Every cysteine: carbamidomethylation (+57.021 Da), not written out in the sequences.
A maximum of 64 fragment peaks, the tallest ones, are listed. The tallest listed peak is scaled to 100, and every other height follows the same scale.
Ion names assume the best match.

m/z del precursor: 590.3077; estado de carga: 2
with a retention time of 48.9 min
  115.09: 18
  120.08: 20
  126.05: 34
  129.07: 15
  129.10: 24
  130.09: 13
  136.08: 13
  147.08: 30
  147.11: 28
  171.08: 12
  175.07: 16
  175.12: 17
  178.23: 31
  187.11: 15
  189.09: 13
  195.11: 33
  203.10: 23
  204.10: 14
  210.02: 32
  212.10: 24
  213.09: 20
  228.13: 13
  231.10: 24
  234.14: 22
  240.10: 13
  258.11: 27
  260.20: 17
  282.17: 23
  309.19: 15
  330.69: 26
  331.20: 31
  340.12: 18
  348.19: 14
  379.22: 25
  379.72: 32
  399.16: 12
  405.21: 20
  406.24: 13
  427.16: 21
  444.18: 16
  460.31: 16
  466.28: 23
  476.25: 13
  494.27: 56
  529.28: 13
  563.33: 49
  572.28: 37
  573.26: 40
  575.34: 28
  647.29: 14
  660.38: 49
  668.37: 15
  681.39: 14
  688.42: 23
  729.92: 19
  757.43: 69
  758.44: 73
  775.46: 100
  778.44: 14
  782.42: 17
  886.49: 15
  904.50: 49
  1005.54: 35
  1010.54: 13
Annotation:
147.11: y1
260.20: y2
460.31: y4
575.34: y5
688.42: y6
775.46: y7
904.50: y8
1005.54: y9
175.07: b2
129.10: y1-H2O
130.09: y1-NH3
379.22: y7-H2O(2+)
379.72: y7-NH3(2+)
886.49: y8-H2O
494.27: y9-H2O(2+)
258.11: b3-H2O
147.08: a2
171.08: int. ST-H2O
189.09: int. ST
203.10: int. TE-CO
213.09: int. TE-H2O
231.10: int. TE
ID: SSTESLDSILK
ID confidence: secure
Competing matches: none close
Modified residues: none
Molecular formula: C49H86N12O21
Calculated monoisotopic mass: 1178.6030 Da
Explained intensity: 39%
Precursor neutral mass: 1178.601 Da

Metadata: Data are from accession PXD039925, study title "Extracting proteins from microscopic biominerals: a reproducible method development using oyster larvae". Source organism: Magallana hongkongensis. Method development for extracting proteins from microscopic biominerals, using the larval shells of the Hong Kong oyster. Shell proteins were extracted and analysed by bottom-up proteomics to establish a reproducible workflow. The sample: material: larval shell; time: larva. enzyme=trypsin. Instrument = Orbitrap Fusion Lumos; fragmentation = HCD.